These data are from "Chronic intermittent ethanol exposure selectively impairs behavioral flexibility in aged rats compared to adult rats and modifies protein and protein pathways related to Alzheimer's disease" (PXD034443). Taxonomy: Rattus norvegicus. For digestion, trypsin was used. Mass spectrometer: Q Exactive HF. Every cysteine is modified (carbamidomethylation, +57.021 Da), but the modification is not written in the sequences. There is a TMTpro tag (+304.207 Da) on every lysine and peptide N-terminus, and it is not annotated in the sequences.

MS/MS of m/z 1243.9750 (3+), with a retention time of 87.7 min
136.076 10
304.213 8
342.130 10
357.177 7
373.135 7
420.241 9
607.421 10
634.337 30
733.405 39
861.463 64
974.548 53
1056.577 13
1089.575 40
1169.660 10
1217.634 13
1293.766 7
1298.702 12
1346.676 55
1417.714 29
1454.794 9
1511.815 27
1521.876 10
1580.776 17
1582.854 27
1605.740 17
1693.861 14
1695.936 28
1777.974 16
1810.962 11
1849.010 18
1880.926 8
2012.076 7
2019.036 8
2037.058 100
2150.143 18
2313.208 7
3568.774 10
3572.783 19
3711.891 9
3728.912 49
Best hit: DVDVQIDQEAYLPEDIAGGVEIYNGDRK
Probability: 0.99
PTMs: only the fixed ones
Molecular formula: C151[13C]14H259N37[15N]4O56
Error: +0.0 ppm
Cleavages seen: 20 of 27
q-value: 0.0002
Measured neutral mass: 3728.903 Da
Residues the ladder does not order: V2-D3, P13-E14, G19-V20, Y23-D26, R27-K28
Fragment ions:
136.08	Y immonium
304.21	y2 2+
342.13	internal PED
357.18	internal QID
373.14	internal DQE
420.24	b1
607.42	y2
634.34	b3
733.41	b4
861.46	b5
974.55	b6
1056.58	y6
1089.58	b7
1169.66	y7
1217.63	b8
1298.70	y8
1346.68	b9
1417.71	b10
1454.79	y10
1511.82	y11
1580.78	b11
1582.85	y12
1693.86	b12
1695.94	y13
1810.96	y14
2019.04	y16-H2O
2037.06	y16
2150.14	y17
2313.21	y18